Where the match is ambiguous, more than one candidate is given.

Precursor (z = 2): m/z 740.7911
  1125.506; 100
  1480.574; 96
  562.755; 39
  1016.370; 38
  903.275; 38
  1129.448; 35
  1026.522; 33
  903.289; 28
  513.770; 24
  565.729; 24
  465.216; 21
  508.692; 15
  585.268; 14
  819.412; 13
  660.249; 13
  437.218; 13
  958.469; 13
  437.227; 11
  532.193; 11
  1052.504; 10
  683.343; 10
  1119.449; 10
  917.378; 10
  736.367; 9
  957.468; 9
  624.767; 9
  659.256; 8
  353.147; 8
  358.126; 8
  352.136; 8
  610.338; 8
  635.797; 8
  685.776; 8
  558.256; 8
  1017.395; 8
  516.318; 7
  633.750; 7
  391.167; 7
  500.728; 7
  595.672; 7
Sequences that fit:
#1 YGMLLY(+79.97)QNY(+79.97)R | 0.99
PTMs: phosphorylation on Y6 and phosphorylation on Y9; Molecular formula: C61H91N15O22P2S; Calculated monoisotopic mass: 1479.5659 Da; Intensity explained: 38%; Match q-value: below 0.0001; Neutral mass: 1479.568 Da; Order not shown by the fragments: G2-M3, N8-R10
Annotation: 352.14 = b3 | 465.22 = b4 | 508.69 = y6 2+ | 532.19 = y3 | 659.26 = y9 2+ | 660.25 = y4 | 903.28 = y5 | 1016.37 = y6 | 1129.45 = y7 | 1480.57 = precursor

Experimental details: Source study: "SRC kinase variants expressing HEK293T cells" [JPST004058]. The biological source of the sample is Homo sapiens. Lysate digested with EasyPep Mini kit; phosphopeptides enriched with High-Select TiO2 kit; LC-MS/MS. Experimental condition: strain: HEK293T; material: cell lysate; extract: TiO2 phosphopeptide enrichment. Enzyme used for proteolysis: trypsin.